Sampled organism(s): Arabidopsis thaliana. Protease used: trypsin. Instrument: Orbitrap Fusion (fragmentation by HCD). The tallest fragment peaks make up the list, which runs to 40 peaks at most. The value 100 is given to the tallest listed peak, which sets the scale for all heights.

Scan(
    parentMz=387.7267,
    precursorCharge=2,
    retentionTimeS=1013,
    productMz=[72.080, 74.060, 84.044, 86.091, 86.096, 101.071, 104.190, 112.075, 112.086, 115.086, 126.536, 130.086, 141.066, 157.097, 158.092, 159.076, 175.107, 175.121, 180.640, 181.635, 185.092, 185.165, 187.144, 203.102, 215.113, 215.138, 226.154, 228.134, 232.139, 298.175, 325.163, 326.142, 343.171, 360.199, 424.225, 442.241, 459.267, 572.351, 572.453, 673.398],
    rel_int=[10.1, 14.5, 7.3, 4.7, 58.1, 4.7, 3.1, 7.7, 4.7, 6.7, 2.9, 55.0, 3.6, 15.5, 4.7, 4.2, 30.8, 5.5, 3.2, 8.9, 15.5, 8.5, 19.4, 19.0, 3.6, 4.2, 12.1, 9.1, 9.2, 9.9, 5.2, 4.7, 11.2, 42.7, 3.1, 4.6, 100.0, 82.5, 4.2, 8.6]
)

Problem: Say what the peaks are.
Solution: 175.121: y1+ +R, 232.139: y2+ +G, 360.199: y3+ +Q, 459.267: y4+ +V, 572.351: y5+ +I, 673.398: y6+ +T, 203.102: b2+ +TT, 158.092: y1-NH3+, 215.113: y2-NH3+, 343.171: y3-NH3+, 442.241: y4-NH3+, 185.092: b2-H2O+, 298.175: b3-H2O+, 74.060: a1+, 175.107: a2+, 187.144: TI-CO internal, 215.138: TI internal, 228.134: VQ internal, 72.080: Imm-V, 84.044: Imm-Q-NH3, 86.096: Imm-L/I, 101.071: Imm-Q, 112.086: Imm-R-NH3

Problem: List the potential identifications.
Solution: TTIVQGR (high)

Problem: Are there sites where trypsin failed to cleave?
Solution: Zero.

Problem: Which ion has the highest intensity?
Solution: The peak at m/z 459.267 is y4+: the last 4 residues (VQGR), charge 1+.

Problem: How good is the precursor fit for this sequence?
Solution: With a calculated m/z of 387.7271, the error comes to -0.9 ppm.